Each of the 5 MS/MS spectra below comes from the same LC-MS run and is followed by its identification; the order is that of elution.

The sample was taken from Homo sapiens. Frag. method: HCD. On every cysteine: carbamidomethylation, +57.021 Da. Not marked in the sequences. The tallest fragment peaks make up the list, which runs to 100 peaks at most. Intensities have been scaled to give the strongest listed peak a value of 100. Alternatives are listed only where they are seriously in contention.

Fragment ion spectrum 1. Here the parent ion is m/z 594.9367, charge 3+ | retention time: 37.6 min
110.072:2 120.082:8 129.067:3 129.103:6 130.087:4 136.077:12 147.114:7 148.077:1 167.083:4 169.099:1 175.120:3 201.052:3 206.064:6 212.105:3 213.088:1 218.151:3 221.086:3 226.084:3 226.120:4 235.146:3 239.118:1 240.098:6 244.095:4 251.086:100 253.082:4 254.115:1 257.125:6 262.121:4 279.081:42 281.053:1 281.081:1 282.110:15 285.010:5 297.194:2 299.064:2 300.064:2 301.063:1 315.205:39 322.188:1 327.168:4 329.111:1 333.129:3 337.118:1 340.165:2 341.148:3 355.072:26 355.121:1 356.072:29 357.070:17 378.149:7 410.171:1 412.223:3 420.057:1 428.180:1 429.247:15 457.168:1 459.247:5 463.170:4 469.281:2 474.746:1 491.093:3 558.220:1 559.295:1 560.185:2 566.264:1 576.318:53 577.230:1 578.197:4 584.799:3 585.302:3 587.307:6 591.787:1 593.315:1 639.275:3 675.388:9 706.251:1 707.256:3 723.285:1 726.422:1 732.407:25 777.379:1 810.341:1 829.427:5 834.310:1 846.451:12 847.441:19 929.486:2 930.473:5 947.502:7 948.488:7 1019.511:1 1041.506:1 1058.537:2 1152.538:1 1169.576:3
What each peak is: 147.114 y1, 218.151 y2, 315.205 y3, 429.247 y4, 576.318 y5, 675.388 y6, 732.407 y7, 846.451 y8, 947.502 y9, 129.103 y1-H2O, 130.087 y1-NH3, 297.194 y3-H2O, 412.223 y4-NH3, 559.295 y5-NH3, 829.427 y8-NH3, 929.486 y9-H2O, 930.473 y9-NH3, 1058.537 y10-NH3, 120.082 imm F, 136.077 imm Y
Sequences that fit:
1. (ac)-YVCDQQTNGVFNPAK [probable]
Mass error: -9.0 ppm; Matched intensity: 35%; From protein: E3 ubiquitin-protein ligase RNF113A (RNF113A, O15541); Taxon: Homo sapiens; Residues whose order the peaks leave open: Y1-Q6

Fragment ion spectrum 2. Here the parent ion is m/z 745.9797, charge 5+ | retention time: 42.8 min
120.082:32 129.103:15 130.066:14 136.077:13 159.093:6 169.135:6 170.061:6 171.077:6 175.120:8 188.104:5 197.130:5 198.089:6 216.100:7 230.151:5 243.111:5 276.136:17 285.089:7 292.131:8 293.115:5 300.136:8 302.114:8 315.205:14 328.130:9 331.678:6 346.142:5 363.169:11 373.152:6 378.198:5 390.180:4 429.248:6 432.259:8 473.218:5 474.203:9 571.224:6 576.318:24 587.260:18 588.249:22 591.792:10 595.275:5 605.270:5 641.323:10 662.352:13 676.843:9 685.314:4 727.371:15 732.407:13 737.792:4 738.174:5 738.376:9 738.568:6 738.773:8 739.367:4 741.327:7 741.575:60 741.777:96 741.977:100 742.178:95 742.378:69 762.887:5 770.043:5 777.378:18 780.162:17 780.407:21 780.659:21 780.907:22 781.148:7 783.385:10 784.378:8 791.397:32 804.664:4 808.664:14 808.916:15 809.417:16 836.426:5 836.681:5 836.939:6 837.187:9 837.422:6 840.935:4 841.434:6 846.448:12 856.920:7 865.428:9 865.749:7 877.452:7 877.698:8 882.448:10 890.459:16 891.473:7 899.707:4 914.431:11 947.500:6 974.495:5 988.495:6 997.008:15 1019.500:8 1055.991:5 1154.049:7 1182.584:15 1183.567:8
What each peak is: 175.120 y1, 432.259 y3, 662.352 y5, 331.678 y5²⁺, 777.378 y6, 890.459 y7, 1019.500 y8, 1182.584 y9, 591.792 y9²⁺, 641.323 y10²⁺, 676.843 y11²⁺, 727.371 y12²⁺, 762.887 y13²⁺, 791.397 y14²⁺, 856.920 y15²⁺, 914.431 y16²⁺, 1055.991 y19²⁺, 1154.049 y21²⁺, 742.378 parent-H2O⁵⁺, 595.275 internal PVGPED, 136.077 imm Y
Sequences that fit:
1. (ac)-SLGVVYKSTRSAKPVGPEDMGATAVYELDTEKER [probable]
Mass error: +0.1 ppm; Matched intensity: 22%; From protein: E3 ubiquitin-protein ligase RNF113A (RNF113A, O15541); Taxon: Homo sapiens; Residues whose order the peaks leave open: S1-K13, P14-V15, G16-E18, T30-E31, K32-E33

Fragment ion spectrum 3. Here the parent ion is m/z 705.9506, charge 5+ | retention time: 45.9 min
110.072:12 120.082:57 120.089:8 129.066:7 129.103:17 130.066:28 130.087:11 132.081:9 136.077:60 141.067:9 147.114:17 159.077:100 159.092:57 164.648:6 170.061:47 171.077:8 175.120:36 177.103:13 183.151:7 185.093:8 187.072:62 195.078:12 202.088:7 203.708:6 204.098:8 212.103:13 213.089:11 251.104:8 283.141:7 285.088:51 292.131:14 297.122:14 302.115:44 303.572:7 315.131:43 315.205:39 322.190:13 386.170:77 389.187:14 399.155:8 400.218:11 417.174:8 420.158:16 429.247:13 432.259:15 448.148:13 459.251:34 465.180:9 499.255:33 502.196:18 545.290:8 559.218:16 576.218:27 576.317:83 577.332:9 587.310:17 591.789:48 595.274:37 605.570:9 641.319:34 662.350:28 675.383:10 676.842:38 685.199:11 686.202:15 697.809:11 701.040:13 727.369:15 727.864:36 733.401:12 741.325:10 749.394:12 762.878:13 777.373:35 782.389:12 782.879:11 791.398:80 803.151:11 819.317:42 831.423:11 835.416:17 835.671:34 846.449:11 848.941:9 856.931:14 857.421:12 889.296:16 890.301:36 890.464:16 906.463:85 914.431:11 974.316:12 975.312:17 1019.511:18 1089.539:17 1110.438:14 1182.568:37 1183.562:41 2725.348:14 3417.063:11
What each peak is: 175.120 y1, 432.259 y3, 662.350 y5, 777.373 y6, 389.187 y6²⁺, 890.464 y7, 1019.511 y8, 1182.568 y9, 591.789 y9²⁺, 641.319 y10²⁺, 676.842 y11²⁺, 727.369 y12²⁺, 762.878 y13²⁺, 791.398 y14²⁺, 914.431 y16²⁺, 782.389 y14-H2O²⁺, 782.879 y14-NH3²⁺, 399.155 internal GPED, 595.274 internal PVGPED, 136.077 imm Y, 1183.562 y9 iso1
Sequences that fit:
1. (ac)-GVVYKSTRSAKPVGPEDMGATAVYELDTEKER [probable]
Mass error: -8.2 ppm; Matched intensity: 26%; From protein: E3 ubiquitin-protein ligase RNF113A (RNF113A, O15541); Taxon: Homo sapiens; Residues whose order the peaks leave open: G1-E16, D17-M18, T28-E29, K30-E31

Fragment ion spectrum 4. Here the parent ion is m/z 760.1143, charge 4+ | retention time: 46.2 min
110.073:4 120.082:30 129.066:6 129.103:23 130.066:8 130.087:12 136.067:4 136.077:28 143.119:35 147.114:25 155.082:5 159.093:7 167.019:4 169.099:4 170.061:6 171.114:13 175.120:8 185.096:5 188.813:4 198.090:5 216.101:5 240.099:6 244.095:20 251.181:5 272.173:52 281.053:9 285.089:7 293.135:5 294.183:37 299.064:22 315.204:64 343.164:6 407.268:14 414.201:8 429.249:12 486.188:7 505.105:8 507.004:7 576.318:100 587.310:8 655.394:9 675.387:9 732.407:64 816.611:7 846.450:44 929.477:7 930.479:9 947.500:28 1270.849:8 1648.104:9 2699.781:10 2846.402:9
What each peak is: 147.114 y1, 315.204 y3, 429.249 y4, 576.318 y5, 675.387 y6, 732.407 y7, 846.450 y8, 947.500 y9, 129.103 y1-H2O, 130.087 y1-NH3, 930.479 y9-NH3, 169.099 internal PA, 198.090 internal TN-H2O, 216.101 internal TN, 244.095 internal DQ, 110.073 imm H, 120.082 imm F, 136.077 imm Y
Sequences that fit:
1. LQHFRTTPRCYVCDQQTNGVFNPAK [probable]
Mass error: -5.5 ppm; Matched intensity: 57%; From protein: E3 ubiquitin-protein ligase RNF113A (RNF113A, O15541); Taxon: Homo sapiens; Residues whose order the peaks leave open: L1-Q16, P23-A24

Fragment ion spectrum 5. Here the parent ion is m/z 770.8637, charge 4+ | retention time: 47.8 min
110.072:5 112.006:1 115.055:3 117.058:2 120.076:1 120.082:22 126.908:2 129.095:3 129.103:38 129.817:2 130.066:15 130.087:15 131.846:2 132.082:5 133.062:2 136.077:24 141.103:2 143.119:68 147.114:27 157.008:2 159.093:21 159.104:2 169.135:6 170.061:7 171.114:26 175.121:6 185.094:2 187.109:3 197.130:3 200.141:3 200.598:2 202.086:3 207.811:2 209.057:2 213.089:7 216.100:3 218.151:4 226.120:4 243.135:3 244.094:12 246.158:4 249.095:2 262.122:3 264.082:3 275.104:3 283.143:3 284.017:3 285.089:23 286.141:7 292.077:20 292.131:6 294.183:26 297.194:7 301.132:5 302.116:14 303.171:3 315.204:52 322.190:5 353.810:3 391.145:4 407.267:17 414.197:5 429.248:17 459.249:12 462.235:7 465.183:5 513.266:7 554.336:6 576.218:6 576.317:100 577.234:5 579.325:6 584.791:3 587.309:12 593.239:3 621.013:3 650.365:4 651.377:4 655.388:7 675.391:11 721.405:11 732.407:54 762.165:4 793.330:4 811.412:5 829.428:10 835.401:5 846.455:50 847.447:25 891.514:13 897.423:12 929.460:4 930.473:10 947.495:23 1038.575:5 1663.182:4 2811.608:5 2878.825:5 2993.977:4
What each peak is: 147.114 y1, 218.151 y2, 315.204 y3, 429.248 y4, 576.317 y5, 675.391 y6, 732.407 y7, 846.455 y8, 947.495 y9, 130.087 y1-NH3, 200.141 y2-H2O, 297.194 y3-H2O, 829.428 y8-NH3, 930.473 y9-NH3, 129.103 a1, 216.100 internal TN, 244.094 internal DQ, 262.122 internal FN, 283.143 internal NPA, 414.197 internal PRC, 110.072 imm H, 120.082 imm F, 136.077 imm Y
Sequences that fit:
1. (carb)-LQHFRTTPRCYVCDQQTNGVFNPAK [probable]
Mass error: -8.0 ppm; Matched intensity: 47%; From protein: E3 ubiquitin-protein ligase RNF113A (RNF113A, O15541); Taxon: Homo sapiens; Residues whose order the peaks leave open: L1-Q16